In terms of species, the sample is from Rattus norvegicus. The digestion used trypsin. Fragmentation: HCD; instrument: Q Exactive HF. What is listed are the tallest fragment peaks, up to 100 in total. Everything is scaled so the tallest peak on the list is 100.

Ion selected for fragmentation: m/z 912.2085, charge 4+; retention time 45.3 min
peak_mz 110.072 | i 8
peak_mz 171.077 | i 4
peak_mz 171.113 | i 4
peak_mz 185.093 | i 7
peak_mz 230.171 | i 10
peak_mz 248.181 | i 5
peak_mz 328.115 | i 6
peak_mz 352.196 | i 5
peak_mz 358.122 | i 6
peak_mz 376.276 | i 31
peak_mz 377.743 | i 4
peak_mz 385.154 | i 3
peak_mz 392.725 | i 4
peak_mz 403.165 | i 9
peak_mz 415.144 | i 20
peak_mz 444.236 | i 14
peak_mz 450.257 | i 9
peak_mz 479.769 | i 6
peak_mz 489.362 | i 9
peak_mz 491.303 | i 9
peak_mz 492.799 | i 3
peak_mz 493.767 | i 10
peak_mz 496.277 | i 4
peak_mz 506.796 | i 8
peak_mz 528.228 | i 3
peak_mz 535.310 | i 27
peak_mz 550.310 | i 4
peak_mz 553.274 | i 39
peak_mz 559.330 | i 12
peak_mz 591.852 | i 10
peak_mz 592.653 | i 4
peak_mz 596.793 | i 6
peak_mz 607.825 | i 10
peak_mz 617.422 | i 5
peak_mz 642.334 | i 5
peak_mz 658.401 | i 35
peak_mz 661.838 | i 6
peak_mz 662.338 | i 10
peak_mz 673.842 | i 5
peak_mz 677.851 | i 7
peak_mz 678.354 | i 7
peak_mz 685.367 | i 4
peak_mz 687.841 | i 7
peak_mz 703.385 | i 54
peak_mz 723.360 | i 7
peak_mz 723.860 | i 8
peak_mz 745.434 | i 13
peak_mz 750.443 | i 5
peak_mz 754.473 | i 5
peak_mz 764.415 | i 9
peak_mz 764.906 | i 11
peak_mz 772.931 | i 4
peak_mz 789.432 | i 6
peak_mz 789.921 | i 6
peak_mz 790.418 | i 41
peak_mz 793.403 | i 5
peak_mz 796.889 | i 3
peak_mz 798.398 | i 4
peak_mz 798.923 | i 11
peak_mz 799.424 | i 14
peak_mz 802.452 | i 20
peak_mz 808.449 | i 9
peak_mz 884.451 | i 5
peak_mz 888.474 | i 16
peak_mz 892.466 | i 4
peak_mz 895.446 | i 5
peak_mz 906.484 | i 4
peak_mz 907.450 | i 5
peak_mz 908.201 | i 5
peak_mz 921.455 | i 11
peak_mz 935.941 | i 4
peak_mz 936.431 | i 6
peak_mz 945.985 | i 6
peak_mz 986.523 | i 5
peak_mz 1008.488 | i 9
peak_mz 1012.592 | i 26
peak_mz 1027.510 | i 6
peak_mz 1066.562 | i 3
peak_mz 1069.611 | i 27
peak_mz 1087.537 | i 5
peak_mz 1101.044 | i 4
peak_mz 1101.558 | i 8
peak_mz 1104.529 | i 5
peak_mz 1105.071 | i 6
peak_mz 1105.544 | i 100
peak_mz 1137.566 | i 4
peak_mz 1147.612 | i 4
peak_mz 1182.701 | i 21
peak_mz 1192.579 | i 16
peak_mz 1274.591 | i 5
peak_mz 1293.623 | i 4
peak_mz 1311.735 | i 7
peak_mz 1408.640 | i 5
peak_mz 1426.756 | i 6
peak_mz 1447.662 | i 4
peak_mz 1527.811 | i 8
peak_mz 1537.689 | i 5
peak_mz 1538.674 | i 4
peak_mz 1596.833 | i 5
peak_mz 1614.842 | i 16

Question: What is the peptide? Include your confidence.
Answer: (+229.16)-YQHTGAVLDC(+57.02)AFYDPTHAWSGGLDHQLK(+229.16)
Confidence: 99%

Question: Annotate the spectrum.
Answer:
376.276  y1
888.474  y14²⁺
444.236  b6²⁺
607.825  b9²⁺
493.767  b7²⁺
230.171  whole tag
489.362  y2
110.072  immonium H
723.860  b11²⁺+i
723.360  b11²⁺
687.841  b10²⁺
945.985  y15²⁺
1027.510  y16²⁺
789.432  y12²⁺
617.422  y3
986.523  b7
754.473  y4
798.398  b5-H2O
1101.044  y17²⁺
935.941  b14²⁺
685.367  y10²⁺
592.653  y14³⁺
377.743  y4²⁺
550.310  b8²⁺
796.889  b12²⁺

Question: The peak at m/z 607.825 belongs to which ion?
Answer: m/z 607.825 is b9²⁺: the first 9 residues (YQHTGAVLD), charge 2+.